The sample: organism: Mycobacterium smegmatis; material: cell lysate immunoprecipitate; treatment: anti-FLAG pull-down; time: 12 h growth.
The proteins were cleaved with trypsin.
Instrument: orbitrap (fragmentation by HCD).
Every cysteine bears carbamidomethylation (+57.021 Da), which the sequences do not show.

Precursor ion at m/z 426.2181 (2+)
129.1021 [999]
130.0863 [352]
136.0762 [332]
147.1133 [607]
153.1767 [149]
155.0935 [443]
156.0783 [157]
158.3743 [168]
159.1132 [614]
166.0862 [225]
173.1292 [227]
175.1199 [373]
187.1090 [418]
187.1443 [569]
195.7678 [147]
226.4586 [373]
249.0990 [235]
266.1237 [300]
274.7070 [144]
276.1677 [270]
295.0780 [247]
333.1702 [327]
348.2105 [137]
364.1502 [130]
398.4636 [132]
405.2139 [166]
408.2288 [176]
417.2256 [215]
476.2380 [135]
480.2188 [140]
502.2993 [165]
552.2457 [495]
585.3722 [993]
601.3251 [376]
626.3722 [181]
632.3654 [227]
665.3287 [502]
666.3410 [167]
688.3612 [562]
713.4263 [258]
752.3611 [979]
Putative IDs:
1) VSLM[Oxidation]ETR: almost certain
Elemental formula: C34H62N10O13S | Monoisotopic mass: 850.4219 Da | Precursor error: -0.2 ppm | Intensity explained: 34% | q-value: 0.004 | Measured neutral mass: 850.422 Da | Order not shown by the fragments: none
Interpreted peaks:
175.1199  y1
276.1677  y2
405.2139  y3
552.2457  y4
665.3287  y5
333.1702  y5 2+
752.3611  y6
187.1090  b2
688.3612  y6-CH4SO
159.1132  a2